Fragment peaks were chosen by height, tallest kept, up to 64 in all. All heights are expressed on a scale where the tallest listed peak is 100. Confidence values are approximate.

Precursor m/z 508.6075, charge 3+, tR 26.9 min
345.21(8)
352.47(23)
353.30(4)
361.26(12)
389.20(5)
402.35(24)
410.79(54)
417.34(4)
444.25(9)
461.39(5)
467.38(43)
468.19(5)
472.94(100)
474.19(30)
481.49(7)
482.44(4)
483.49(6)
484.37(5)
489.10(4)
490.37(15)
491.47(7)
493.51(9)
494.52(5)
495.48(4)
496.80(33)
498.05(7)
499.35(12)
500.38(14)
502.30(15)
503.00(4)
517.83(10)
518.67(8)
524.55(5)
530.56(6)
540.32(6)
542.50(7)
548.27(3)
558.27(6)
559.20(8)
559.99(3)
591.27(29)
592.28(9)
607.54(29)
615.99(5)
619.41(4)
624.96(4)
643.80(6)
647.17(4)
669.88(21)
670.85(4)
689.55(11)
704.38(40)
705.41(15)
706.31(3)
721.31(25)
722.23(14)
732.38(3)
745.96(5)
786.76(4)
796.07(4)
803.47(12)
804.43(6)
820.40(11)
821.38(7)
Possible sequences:
1) RANESYVITTLEK - 99%
PTMs: none | Molecular formula: C66H110N18O23 | Error: +1.0 ppm | Bonds covered: 7 of 12 | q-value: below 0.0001 | Observed mass: 1522.801 Da
Assignments:
361.26: b6++
389.20: y3
402.35: y7++
410.79: b7++
467.38: b8++
490.37: y4
491.47: y4 iso1
517.83: b9++
558.27: b5
591.27: y5
592.28: y5 iso1
689.55: b12++
704.38: y6
705.41: y6 iso1
721.31: b6
722.23: b6 iso1
803.47: y7
804.43: y7 iso1
820.40: b7
821.38: b7 iso1

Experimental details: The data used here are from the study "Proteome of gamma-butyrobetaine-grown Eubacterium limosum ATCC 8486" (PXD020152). In terms of species, the sample is from Eubacterium limosum. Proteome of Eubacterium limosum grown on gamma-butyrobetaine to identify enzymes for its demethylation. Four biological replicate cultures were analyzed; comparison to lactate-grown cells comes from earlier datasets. Cells lysed (RIPA, urea/thiourea), TCA precipitated, reduced, alkylated, trypsin digested; online 2D LC (high-pH C18 in 8 fractions, then low-pH C18) on Orbitrap Fusion, data-dependent MS/MS. The sample: strain: ATCC 8486; genome: CP019962.1; material: cells; treatment: gamma-butyrobetaine as growth substrate; dose: 50 mM; medium: defined anaerobic low salt medium. Enzymatic digestion was performed using trypsin. Data were collected on Orbitrap Fusion. Fragment tolerance: 0.5 m/z.